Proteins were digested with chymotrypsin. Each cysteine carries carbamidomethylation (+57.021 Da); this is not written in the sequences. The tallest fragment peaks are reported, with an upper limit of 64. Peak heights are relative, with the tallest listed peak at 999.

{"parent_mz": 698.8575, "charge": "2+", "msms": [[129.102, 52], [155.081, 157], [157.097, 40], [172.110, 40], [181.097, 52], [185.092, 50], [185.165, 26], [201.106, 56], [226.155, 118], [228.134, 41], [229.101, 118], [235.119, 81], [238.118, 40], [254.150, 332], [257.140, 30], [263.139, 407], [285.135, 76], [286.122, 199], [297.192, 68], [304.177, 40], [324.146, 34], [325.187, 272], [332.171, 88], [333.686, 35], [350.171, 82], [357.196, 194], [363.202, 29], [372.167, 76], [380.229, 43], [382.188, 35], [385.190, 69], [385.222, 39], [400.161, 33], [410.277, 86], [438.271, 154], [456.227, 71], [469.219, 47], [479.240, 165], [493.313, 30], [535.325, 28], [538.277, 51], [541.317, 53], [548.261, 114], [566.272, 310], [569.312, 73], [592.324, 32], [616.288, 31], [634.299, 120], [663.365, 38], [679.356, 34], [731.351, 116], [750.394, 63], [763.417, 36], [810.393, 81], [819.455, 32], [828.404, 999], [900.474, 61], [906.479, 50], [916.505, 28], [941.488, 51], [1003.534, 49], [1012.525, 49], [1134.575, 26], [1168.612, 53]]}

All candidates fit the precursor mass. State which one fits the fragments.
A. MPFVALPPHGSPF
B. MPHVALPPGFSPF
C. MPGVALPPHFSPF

MPGVALPPHFSPF, option C. Matches (b and y ions) = 5 for A, 6 for B and 16 for C.

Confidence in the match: confident, 99%
Peaks accounted for: 129.102 (internal GV-CO); 155.081 (internal PG); 157.097 (internal GV); 185.092 (internal SP); 201.106 (a2); 228.134 (internal GVA); 229.101 (b2); 235.119 (internal PH); 254.150 (internal PGV); 257.140 (internal HF-CO); 263.139 (y2); 285.135 (internal HF); 286.122 (b3); 325.187 (internal PGVA); 332.171 (internal PPH); 350.171 (y3); 357.196 (a4); 372.167 (internal HFS); 382.188 (internal PHF); 385.190 (b4); 438.271 (internal PGVAL); 456.227 (b5); 469.219 (internal PHFS); 479.240 (internal PPHF); 535.325 (internal PGVALP); 541.317 (a6); 566.272 (internal PPHFS); 569.312 (b6); 616.288 (y5-H2O); 634.299 (y5); 731.351 (y6); 763.417 (b8); 810.393 (y7-H2O); 828.404 (y7); 900.474 (b9); 941.488 (y8); 1012.525 (y9); 1134.575 (b11); 1168.612 (y11)